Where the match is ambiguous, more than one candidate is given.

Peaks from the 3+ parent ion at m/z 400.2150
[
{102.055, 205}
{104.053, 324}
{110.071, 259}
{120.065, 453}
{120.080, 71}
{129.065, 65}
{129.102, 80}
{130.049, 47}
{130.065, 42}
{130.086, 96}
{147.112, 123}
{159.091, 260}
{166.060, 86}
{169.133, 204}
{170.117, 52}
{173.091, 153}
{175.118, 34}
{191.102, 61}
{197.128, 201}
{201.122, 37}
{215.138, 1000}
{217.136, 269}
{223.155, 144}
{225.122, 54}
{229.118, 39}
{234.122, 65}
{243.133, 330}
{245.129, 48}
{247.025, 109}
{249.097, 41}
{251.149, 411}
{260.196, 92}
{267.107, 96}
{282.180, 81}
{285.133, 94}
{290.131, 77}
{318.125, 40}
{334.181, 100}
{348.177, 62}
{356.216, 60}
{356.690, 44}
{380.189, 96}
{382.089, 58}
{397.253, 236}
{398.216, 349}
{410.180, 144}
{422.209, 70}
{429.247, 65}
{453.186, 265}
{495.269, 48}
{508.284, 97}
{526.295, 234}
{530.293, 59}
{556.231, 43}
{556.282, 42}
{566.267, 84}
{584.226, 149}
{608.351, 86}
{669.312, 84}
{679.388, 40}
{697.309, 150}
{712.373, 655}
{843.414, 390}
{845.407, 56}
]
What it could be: {"IEIMWEHIK": 0.99}
Modifications: none
Error: +1.3 ppm
Explained intensity: 67%
Cleavages seen: 7 of 8
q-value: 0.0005
Protein: Metalloendopeptidase (LOC116294079, A0A6P8HM97)
Position in protein: 192-200
Precursor neutral mass: 1197.623 Da
Stretches of unproven order: I1-E2
Fragment annotation: 147.112 -> y1, 260.196 -> y2, 397.253 -> y3, 526.295 -> y4, 712.373 -> y5, 356.690 -> y5^2, 843.414 -> y6, 422.209 -> y6^2, 243.133 -> b2, 356.216 -> b3, 129.102 -> y1-18, 130.086 -> y1-17, 508.284 -> y4-18, 348.177 -> y5-17^2, 225.122 -> b2-18, 215.138 -> a2, 217.136 -> internal-IM-28, 223.155 -> internal-HI-28, 245.129 -> internal-IM, 249.097 -> internal-EH-18, 251.149 -> internal-HI, 267.107 -> internal-EH, 290.131 -> internal-MW-28, 318.125 -> internal-MW, 380.189 -> internal-EHI, 453.186 -> internal-WEH, 566.267 -> internal-WEHI, 584.226 -> internal-MWEH, 102.055 -> Imm-E, 104.053 -> Imm-M, 110.071 -> Imm-H, 159.091 -> Imm-W

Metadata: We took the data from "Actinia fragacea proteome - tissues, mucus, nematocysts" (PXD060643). Taxon: Actinia fragacea. Sample conditions: extract: SDT buffer protein extract, trypsin digest. The proteins were cleaved with trypsin. For these measurements the instrument was Q Exactive HF.